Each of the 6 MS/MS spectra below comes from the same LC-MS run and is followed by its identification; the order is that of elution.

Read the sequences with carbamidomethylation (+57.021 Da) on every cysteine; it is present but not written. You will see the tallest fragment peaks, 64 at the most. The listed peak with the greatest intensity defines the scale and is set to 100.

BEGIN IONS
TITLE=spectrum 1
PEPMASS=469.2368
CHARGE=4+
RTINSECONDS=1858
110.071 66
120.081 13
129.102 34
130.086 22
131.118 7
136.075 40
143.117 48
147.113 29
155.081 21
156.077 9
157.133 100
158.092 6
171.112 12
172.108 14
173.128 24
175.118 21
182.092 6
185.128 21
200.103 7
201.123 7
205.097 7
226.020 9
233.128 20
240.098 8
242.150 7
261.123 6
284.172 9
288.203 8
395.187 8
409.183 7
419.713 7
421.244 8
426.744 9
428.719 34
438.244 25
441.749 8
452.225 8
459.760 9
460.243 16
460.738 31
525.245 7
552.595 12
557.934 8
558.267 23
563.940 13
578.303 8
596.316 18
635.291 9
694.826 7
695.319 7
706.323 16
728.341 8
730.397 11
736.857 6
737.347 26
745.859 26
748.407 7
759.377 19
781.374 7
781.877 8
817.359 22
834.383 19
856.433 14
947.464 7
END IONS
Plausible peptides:
1) ALQAPDREHPYGTPGHK - 99%
Measured neutral mass: 1872.918 Da
Order taken from the database: A1-L2, P5-H9, Y11-T13, P14-G15
Fragment ions: 110.071: imm. H; 129.102: y1-H2O; 130.086: y1-NH3; 136.075: imm. Y; 147.113: y1; 155.081: PG internal; 157.133: a2; 172.108: QA-CO internal; 185.128: b2; 200.103: QA internal; 233.128: PY-CO internal; 242.150: LQ internal; 261.123: PY internal; 284.172: y2; 419.713: y8-H2O^2; 428.719: y8^2; 438.244: y4; 563.940: y15^3; 635.291: PDREH internal; 736.857: y13-H2O^2; 737.347: y13-NH3^2; 745.859: y13^2; 759.377: y7; 781.374: y14^2; 781.877: y14^2 13C; 856.433: y8

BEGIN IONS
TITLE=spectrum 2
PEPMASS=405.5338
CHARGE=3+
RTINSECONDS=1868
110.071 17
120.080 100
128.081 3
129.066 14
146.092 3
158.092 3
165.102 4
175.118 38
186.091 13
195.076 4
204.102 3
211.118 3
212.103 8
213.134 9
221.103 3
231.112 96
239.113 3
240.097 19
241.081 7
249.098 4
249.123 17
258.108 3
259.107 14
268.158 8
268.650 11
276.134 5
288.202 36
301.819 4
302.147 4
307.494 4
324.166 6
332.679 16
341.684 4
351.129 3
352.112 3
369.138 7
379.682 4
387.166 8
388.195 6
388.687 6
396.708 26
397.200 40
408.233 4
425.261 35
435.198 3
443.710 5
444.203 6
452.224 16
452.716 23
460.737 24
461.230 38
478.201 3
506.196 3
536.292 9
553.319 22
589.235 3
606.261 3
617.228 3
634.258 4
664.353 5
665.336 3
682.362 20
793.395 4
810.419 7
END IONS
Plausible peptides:
1) EFQQEQHLR - 98%
Measured neutral mass: 1213.580 Da
Order taken from the database: E1-Q3
Fragment ions: 110.071: imm. H; 120.080: imm. F; 158.092: y1-NH3; 175.118: y1; 213.134: y3^2; 240.097: QE-H2O internal; 249.123: a2; 258.108: QE internal; 259.107: b2-H2O; 268.650: y4-NH3^2; 276.134: FQ internal; 288.202: y2; 332.679: y5-H2O^2; 341.684: y5^2; 387.166: b3-H2O; 396.708: y6-H2O^2; 397.200: y6-NH3^2; 408.233: y3-NH3; 425.261: y3; 460.737: y7-H2O^2; 461.230: y7-NH3^2; 536.292: y4-NH3; 553.319: y4; 664.353: y5-H2O; 665.336: y5-NH3; 682.362: y5; 793.395: y6-NH3; 810.419: y6

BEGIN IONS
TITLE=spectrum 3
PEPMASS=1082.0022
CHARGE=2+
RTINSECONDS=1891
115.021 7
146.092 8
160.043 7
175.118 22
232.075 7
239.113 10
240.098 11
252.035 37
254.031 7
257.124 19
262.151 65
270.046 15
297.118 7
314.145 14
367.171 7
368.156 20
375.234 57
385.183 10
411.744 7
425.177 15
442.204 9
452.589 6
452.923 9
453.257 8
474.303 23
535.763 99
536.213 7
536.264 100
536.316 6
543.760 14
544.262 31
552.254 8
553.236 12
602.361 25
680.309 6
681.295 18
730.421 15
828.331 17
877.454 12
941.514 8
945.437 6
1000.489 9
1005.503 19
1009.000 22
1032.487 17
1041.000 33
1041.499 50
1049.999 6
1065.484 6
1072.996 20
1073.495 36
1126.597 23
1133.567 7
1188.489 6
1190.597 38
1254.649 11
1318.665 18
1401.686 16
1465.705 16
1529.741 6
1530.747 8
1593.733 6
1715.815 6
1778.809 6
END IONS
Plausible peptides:
1) QQQGQQM[Oxidation]QGQQM[Oxidation]QQVISR - 99%
Measured neutral mass: 2161.990 Da
Order taken from the database: Q6-M7
Fragment ions: 175.118: y1; 239.113: b2-H2O; 240.098: b2-NH3; 257.124: b2; 262.151: y2; 314.145: QQG internal; 367.171: b3-H2O; 368.156: b3-NH3; 375.234: y3; 385.183: b3; 425.177: b4-NH3; 442.204: b4; 474.303: y4; 552.254: b5-H2O; 553.236: b5-NH3; 602.361: y5; 680.309: b6-H2O; 681.295: b6-NH3; 730.421: y6; 828.331: b7-NH3; 877.454: y7; 941.514: y8-CH4SO; 945.437: y16-NH3^2; 1005.503: y8; 1049.999: precursor-CH4SO^2; 1072.996: precursor-H2O^2; 1073.495: precursor-NH3^2; 1126.597: y10-CH4SO; 1133.567: y9; 1190.597: y10; 1254.649: y11-CH4SO; 1318.665: y11; 1401.686: y12-CH4SO; 1529.741: y13-CH4SO; 1530.747: y13-CH4SO 13C; 1593.733: y13; 1778.809: y15

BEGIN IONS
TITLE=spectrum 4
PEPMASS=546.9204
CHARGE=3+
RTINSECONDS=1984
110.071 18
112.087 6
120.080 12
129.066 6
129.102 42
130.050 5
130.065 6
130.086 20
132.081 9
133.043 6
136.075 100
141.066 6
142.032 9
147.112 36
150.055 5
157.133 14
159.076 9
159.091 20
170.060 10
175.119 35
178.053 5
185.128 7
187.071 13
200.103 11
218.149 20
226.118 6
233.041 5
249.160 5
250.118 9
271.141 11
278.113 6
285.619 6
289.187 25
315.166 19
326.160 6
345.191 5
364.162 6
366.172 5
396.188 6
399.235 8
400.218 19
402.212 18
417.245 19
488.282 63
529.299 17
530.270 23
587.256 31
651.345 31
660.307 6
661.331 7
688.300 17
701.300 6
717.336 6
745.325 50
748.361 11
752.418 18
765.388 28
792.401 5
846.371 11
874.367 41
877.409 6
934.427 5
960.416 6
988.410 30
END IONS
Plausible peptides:
1) WREDTGENYAQAAK - 99%
Measured neutral mass: 1637.739 Da
Order taken from the database: W1-D4
Fragment ions: 112.087: imm. R-NH3; 129.102: y1-H2O; 130.086: y1-NH3; 136.075: imm. Y; 141.066: TG-H2O internal; 147.112: y1; 159.076: TG internal; 159.091: imm. W; 187.071: GE internal; 200.103: AQ internal; 218.149: y2; 250.118: NY-CO internal; 271.141: AQA internal; 278.113: NY internal; 285.619: b4-NH3^2; 289.187: y3; 326.160: b2-NH3; 364.162: b6-H2O^2; 399.235: y4-H2O; 400.218: y4-NH3; 417.245: y4; 488.282: y5; 587.256: b4; 651.345: y6; 660.307: a5; 688.300: b5; 745.325: b6; 748.361: y7-NH3; 765.388: y7; 846.371: a7; 874.367: b7; 877.409: y8-NH3; 934.427: y9-NH3; 960.416: a8; 988.410: b8

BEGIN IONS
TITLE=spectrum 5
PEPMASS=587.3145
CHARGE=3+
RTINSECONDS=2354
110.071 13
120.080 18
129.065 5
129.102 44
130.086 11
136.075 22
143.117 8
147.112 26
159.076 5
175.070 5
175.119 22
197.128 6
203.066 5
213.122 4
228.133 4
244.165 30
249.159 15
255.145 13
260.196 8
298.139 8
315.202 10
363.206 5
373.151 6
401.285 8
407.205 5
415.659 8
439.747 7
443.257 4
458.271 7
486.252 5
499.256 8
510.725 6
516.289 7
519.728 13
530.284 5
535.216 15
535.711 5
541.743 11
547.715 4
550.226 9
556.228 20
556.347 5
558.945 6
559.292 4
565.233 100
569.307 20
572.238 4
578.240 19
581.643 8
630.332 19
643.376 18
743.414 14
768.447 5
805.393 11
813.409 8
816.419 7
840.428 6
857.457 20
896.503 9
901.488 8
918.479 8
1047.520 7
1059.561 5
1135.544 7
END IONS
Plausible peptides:
1) KEEVKVEIEDDSVLK - 90%
Measured neutral mass: 1758.922 Da
Order taken from the database: E2-V4, K5-V6, E9-V13
Fragment ions: 129.102: y1-H2O; 130.086: y1-NH3; 147.112: y1; 260.196: y2; 486.252: b4; 581.643: precursor-NH3^3; 805.393: y7; 816.419: y14^2; 918.479: y8; 1047.520: y9
Likely interfering peptide: DSLNLNNQVR, charge 2, m/z 586.80; its peaks: 175.119: y1; 203.066: b2; 516.289: y4; 630.332: y5; 743.414: y6; 857.457: y7

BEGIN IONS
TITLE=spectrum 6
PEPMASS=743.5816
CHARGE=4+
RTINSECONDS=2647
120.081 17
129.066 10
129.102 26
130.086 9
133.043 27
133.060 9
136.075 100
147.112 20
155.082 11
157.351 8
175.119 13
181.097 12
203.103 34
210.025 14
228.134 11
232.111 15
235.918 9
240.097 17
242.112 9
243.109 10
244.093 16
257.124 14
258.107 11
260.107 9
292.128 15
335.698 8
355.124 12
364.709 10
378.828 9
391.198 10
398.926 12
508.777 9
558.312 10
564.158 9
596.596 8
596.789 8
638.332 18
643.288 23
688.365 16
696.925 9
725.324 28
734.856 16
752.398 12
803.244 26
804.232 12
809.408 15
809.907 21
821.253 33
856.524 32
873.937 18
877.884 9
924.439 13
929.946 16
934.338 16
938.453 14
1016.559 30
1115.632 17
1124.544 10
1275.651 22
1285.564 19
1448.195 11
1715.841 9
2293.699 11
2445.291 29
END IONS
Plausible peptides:
1) EQCCNELYQEDQVCVCPTLKQAAK - 90%
Measured neutral mass: 2970.297 Da
Order taken from the database: E1-Q2, C3-E6, Y8-Q9, D11-V13, P17-A23
Fragment ions: 129.102: y1-H2O; 130.086: y1-NH3; 133.043: imm. C(cam); 136.075: imm. Y; 147.112: y1; 240.097: b2-H2O; 258.107: b2; 508.777: y9^2; 558.312: y10^2; 638.332: y11^2; 803.244: b6-H2O; 804.232: b6-NH3; 809.408: y14^2; 809.907: y14^2 13C; 821.253: b6; 856.524: y8; 873.937: y15^2; 934.338: b7; 1016.559: y9; 1115.632: y10; 1275.651: y11

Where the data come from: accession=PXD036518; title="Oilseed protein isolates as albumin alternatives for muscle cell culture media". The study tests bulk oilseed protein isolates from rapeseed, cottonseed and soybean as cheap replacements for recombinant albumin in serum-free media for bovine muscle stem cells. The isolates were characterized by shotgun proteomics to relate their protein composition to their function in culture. Sample conditions: organism: Brassica napus; material: rapeseed protein isolate; extract: alkaline extraction, acid precipitation, soluble at pH 7.2, ultrafiltration 3 kDa. The protease here was trypsin. Tandem mass spectra were obtained on Orbitrap Exploris 480 by means of HCD fragmentation.